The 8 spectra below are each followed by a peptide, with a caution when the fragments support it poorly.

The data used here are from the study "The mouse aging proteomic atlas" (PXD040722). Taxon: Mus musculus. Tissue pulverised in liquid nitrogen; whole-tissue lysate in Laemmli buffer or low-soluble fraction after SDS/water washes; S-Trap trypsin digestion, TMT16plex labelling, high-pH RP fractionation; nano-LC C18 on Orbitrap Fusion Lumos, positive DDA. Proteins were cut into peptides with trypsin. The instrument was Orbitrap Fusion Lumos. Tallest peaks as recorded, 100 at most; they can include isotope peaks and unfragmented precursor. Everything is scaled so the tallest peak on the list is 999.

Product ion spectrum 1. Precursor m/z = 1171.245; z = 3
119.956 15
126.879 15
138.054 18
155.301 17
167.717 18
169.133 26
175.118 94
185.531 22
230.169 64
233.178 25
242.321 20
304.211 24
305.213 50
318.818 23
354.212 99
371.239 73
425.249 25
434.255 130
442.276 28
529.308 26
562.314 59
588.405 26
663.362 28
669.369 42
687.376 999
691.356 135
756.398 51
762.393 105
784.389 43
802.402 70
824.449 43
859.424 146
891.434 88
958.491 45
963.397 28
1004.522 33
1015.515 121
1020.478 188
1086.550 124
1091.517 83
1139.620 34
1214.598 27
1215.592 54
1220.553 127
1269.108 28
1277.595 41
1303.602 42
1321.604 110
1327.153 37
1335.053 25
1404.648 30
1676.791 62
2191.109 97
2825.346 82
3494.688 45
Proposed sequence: [+304.2071]-EQEAEEAETPSTEEK[+304.2071]EAGVGN[+0.9840]GTSAPVR
Confidence: high, 99%
Modified residues: a TMTpro tag on the N-terminus, a TMTpro tag on K15 and deamidation on N21 | From protein: m7GpppX diphosphatase (Dcps, Q9DAR7) | Species: Mus musculus | Precursor neutral mass: 3510.713 Da
Peak labels: y1 at 175.118, cleaved tag at 305.213, y3-NH3 at 354.212, y3 at 371.239, y4-NH3 at 425.249, b1 at 434.255, y4 at 442.276, y5 at 529.308, b2 at 562.314, a3 at 663.362, y7-H2O at 669.369, y7 at 687.376, b3 at 691.356, b4 at 762.393, y8-H2O at 784.389, y8 at 802.402, y14++ at 824.449, y9 at 859.424, b5 at 891.434, y10 at 958.491, y11 at 1015.515, b6 at 1020.478, y12 at 1086.550, b7 at 1091.517, y13 at 1215.592, b8 at 1220.553, b18-NH3++ at 1269.108, b9-H2O at 1303.602, b9 at 1321.604, b19++ at 1327.153, b21-NH3++ at 1404.648, y19 at 2191.109, b21 at 2825.346

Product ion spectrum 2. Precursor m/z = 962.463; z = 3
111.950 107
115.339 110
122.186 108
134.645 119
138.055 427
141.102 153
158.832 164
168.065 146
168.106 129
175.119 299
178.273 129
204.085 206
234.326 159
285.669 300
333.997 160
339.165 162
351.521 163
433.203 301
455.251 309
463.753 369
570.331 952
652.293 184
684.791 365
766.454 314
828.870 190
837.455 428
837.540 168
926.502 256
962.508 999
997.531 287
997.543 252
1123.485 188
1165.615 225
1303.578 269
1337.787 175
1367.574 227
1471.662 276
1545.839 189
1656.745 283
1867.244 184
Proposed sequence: [+304.2071]-GHAPSTAAPAPSPAPM[+15.9949]SSSVQSDEER isolated at M+1
Confidence: low, 60%
Other candidates: [+304.2071]-GHAPSTAAPAPSPAP[+15.9949]MSSSVQSDEER isolated at M+1 (very low, 30%); none of these (very low, 10%)
These differ only in where the modification sits.
From protein: Transmembrane protein 163 (Tmem163, Q8C996) | Species: Mus musculus | Precursor neutral mass: 2884.367 Da (M+1 peak)
Peak labels (first sequence): y1 at 175.119, b3++ at 285.669, y3 at 433.203, b7++ at 463.753, b3 at 570.331, b6-H2O at 837.455, b7 at 926.502, b8 at 997.543, y10 at 1123.485, y12-CH4SO at 1303.578, y12 at 1367.574, y14-CH4SO at 1471.662

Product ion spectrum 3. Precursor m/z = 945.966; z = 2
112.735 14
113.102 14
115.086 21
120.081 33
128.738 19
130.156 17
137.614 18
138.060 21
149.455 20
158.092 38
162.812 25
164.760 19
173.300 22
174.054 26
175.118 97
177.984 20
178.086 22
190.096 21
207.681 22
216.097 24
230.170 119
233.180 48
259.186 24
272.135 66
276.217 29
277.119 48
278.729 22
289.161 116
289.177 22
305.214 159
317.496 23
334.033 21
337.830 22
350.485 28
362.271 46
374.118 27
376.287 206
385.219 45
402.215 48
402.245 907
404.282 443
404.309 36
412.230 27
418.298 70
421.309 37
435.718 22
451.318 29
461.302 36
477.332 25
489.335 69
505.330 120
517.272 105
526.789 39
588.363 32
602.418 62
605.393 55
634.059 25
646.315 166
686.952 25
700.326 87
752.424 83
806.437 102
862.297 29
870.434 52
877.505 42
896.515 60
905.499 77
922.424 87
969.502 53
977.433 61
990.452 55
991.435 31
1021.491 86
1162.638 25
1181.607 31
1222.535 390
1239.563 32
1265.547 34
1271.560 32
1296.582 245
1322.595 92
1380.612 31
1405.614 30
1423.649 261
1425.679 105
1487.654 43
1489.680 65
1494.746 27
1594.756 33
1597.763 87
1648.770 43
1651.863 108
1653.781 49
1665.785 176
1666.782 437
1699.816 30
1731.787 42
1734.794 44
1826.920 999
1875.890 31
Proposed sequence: [+304.2071]-VTM[+15.9949]W[+31.9898]VFEEDIGGR
Confidence: fairly high, 90%
Modified residues: a TMTpro tag on the N-terminus, oxidation on M3 and dioxidation on W4 | From protein: Glycerol-3-phosphate dehydrogenase [NAD(+)], cytoplasmic (Gpd1, P13707) | Species: Mus musculus | Precursor neutral mass: 1889.917 Da
Peak labels: Imm-F at 120.081, y1-NH3 at 158.092, y1 at 175.118, y3-NH3 at 272.135, y3 at 289.161, cleaved tag at 305.214, EED internal at 374.118, a1 at 376.287, y4-NH3 at 385.219, y4 at 402.245, b1 at 404.282, a2 at 477.332, b2 at 505.330, y5 at 517.272, b3-CH4SO at 588.363, y6 at 646.315, b4-CH4SO at 806.437, b4 at 870.434, b5-CH4SO at 905.499, y8 at 922.424, b5 at 969.502, y9 at 1021.491, b7-CH4SO at 1181.607, y10-NH3 at 1222.535, y10 at 1239.563, y11-CH4SO at 1322.595, y12-CH4SO at 1423.649, b9-CH4SO at 1425.679, y12 at 1487.654, b9 at 1489.680

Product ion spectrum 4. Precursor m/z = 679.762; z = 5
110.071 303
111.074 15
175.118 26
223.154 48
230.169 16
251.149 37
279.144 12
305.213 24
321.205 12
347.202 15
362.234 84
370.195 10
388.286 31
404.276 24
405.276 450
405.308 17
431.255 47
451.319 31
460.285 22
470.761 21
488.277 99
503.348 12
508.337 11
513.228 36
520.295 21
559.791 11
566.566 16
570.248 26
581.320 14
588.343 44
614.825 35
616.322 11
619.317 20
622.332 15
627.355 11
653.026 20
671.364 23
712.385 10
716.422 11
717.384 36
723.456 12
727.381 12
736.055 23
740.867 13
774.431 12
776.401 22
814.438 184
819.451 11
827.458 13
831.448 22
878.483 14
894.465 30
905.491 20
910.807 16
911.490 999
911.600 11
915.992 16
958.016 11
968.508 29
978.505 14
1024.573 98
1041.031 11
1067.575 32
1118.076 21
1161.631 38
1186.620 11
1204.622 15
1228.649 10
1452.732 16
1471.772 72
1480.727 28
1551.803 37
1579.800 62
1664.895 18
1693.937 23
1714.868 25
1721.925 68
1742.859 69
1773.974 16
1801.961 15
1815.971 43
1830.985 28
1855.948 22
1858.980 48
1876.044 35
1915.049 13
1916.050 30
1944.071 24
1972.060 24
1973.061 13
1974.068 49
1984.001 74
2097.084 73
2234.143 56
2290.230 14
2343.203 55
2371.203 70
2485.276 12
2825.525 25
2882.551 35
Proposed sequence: [+304.2071]-GC[+47.9847]GPEK[+304.2071]DHVYLQLHHLPPEQLATR
Confidence: low, 40%
Other candidates: none of these (low, 60%)
Precursor neutral mass: 3393.774 Da
Peak labels: Imm-H at 110.071, Imm-H isotope at 111.074, y1 at 175.118, LH-CO internal at 223.154, LH internal at 251.149, cleaved tag at 305.213, y3 at 347.202, b1 at 362.234, y4 at 460.285, b2 at 513.228, b3 at 570.248, y10++ at 581.320, y5 at 588.343, b6++ at 614.825, b11+++ at 619.317, GPEK[+304.2071] internal at 716.422, y6 at 717.384, b8++ at 740.867, PEK[+304.2071]D internal at 774.431, y7 at 814.438, y8-NH3 at 894.465, y8 at 911.490, y9 at 1024.573, y10 at 1161.631, b6 at 1228.649, a8 at 1452.732, b8 at 1480.727, b22-NH3++ at 1551.803, b9 at 1579.800, a10 at 1714.868, b10 at 1742.859, y15 at 1815.971, b11 at 1855.948, y16 at 1915.049, b12 at 1984.001, b13 at 2097.084, b14 at 2234.143, a15 at 2343.203, b15 at 2371.203, y21 at 2825.525, y22 at 2882.551

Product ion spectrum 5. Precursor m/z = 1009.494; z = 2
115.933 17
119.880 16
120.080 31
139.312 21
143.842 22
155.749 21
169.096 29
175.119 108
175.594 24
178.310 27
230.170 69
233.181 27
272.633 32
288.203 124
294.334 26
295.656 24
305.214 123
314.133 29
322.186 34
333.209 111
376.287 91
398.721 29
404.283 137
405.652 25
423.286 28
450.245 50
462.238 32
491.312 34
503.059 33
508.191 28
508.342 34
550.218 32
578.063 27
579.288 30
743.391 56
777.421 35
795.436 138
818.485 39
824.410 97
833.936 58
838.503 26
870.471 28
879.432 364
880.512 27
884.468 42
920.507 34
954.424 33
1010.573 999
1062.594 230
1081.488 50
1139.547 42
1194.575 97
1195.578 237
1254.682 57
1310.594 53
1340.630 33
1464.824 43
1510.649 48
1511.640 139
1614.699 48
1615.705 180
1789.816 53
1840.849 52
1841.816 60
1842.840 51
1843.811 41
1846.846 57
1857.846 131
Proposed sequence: [+304.2071]-VSW[+31.9898]DISDSNVEQFR
Confidence: fairly high, 90%
Modified residues: a TMTpro tag on the N-terminus and dioxidation on W3 | From protein: Collagen alpha-1(XIV) chain (Col14a1, Q80X19) | Species: Mus musculus | Precursor neutral mass: 2016.973 Da
Peak labels: Imm-F at 120.080, y1 at 175.119, cleaved tag at 305.214, y2 at 322.186, a1 at 376.287, b1 at 404.283, y3 at 450.245, b2 at 491.312, y4 at 579.288, b4 at 824.410, y7 at 879.432, y9 at 1081.488, b7 at 1139.547, y10 at 1194.575, b9 at 1340.630, y12-NH3 at 1510.649, y13 at 1614.699

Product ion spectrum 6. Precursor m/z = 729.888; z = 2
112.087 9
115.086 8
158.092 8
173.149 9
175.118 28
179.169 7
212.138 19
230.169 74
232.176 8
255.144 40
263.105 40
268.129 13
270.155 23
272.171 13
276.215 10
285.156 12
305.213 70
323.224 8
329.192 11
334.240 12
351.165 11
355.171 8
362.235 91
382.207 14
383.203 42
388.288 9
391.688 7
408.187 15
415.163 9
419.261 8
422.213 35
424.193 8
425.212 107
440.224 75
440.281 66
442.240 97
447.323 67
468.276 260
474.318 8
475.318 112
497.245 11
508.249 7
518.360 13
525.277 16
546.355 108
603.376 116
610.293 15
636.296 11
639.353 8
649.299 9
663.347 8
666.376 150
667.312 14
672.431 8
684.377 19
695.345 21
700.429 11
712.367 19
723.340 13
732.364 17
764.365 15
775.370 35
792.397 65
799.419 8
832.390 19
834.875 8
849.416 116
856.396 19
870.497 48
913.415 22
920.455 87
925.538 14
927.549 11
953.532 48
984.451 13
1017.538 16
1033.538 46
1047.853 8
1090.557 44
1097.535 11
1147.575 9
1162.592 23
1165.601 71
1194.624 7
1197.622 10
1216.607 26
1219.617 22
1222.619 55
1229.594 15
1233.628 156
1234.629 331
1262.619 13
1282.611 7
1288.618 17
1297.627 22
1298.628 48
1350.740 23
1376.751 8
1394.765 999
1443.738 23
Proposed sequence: [+304.2071]-GLAGPP[+15.9949]GM[+15.9949]P[+15.9949]GPR
Confidence: medium, 75%
Other candidates: none of these (very low, 25%)
Precursor neutral mass: 1457.761 Da
Peak labels: Imm-R-NH3 at 112.087, y1-NH3 at 158.092, y1 at 175.118, y2-NH3 at 255.144, GPP[+15.9949] internal at 268.129, y2 at 272.171, cleaved tag at 305.213, y3 at 329.192, a1 at 334.240, b1 at 362.235, PP[+15.9949]GM[+15.9949] internal at 415.163, y4-NH3 at 425.212, y4 at 442.240, a2 at 447.323, b2 at 475.318, a3 at 518.360, y5-CH4SO at 525.277, b3 at 546.355, b4 at 603.376, a5 at 672.431, y7-CH4SO at 695.345, b5 at 700.429, y8-CH4SO at 792.397, y9-CH4SO at 849.416, y8 at 856.396, b7 at 870.497, y9 at 913.415, y10-CH4SO at 920.455, b8-CH4SO at 953.532, y10 at 984.451, b8 at 1017.538, y11-CH4SO at 1033.538, y11 at 1097.535

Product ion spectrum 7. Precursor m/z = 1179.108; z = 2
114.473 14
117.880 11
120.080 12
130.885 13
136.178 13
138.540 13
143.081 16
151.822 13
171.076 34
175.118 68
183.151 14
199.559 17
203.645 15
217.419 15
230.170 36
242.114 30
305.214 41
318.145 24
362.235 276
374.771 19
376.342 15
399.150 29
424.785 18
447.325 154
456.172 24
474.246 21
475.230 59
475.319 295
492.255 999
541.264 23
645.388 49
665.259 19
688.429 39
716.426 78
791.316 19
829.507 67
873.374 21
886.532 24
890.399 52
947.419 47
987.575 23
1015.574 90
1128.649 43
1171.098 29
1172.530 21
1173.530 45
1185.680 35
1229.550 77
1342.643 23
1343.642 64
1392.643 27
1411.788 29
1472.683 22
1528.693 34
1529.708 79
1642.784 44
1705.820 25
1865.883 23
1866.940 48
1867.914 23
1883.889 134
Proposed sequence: [+304.2071]-GLP[+15.9949]GALGEIGPQGP[+15.9949]P[+15.9949]GDP[+15.9949]GFR
Confidence: medium, 75%
Other candidates: none of these (very low, 25%)
Precursor neutral mass: 2356.201 Da
Peak labels: Imm-F at 120.080, P[+15.9949]G-CO internal at 143.081, P[+15.9949]G internal at 171.076, y1 at 175.118, P[+15.9949]GA internal at 242.114, cleaved tag at 305.214, P[+15.9949]GF internal at 318.145, b1 at 362.235, P[+15.9949]P[+15.9949]GD internal at 399.150, a2 at 447.325, P[+15.9949]GDP[+15.9949]G internal at 456.172, y4-H2O at 474.246, y4-NH3 at 475.230, b2 at 475.319, y4 at 492.255, P[+15.9949]GALGE internal at 541.264, b4 at 645.388, a5 at 688.429, b5 at 716.426, b6 at 829.507, y8-NH3 at 873.374, b7 at 886.532, y8 at 890.399, y9 at 947.419, a8 at 987.575, b8 at 1015.574, b9 at 1128.649, y11 at 1172.530, b10 at 1185.680, y12 at 1229.550, y13 at 1342.643, y15 at 1528.693

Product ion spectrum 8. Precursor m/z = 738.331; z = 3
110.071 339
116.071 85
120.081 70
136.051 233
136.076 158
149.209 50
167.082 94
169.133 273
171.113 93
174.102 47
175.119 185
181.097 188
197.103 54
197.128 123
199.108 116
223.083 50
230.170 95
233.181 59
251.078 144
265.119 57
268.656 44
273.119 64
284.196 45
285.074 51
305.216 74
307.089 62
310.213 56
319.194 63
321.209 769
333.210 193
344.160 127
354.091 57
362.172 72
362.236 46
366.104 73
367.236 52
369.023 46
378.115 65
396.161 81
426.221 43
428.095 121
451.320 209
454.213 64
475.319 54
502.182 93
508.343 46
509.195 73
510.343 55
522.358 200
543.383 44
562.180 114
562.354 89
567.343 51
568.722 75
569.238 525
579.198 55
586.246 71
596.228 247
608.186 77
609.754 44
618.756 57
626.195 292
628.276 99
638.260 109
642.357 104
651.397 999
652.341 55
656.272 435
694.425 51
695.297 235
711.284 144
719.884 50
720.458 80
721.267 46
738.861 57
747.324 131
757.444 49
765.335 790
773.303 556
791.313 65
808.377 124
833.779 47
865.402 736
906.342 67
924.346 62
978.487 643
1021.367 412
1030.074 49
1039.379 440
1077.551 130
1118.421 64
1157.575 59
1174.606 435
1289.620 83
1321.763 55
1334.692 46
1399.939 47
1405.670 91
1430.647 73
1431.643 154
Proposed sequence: [+304.2071]-C[+45.9877]DSH[+15.9949]DDPVLGLVSGQC[+45.9877]R
Confidence: low, 40%
Other candidates: none of these (low, 60%)
Precursor neutral mass: 2211.971 Da
Peak labels: Imm-H at 110.071, y1 at 175.119, SGQ internal at 273.119, LGL internal at 284.196, cleaved tag at 305.216, y2-NH3 at 307.089, PVL internal at 310.213, PVLG internal at 367.236, b4-H2O++ at 396.161, a1 at 426.221, b1 at 454.213, y4 at 509.195, b7++ at 568.722, b2 at 569.238, y5-NH3 at 579.198, y5 at 596.228, a3 at 628.276, b3-H2O at 638.260, b3 at 656.272, y6 at 695.297, b4-H2O at 791.313, y7 at 808.377, y8 at 865.402, b5-H2O at 906.342, b5 at 924.346, y9 at 978.487, b6-H2O at 1021.367, b6 at 1039.379, y10 at 1077.551, b7-H2O at 1118.421, y11-NH3 at 1157.575, y11 at 1174.606, y12 at 1289.620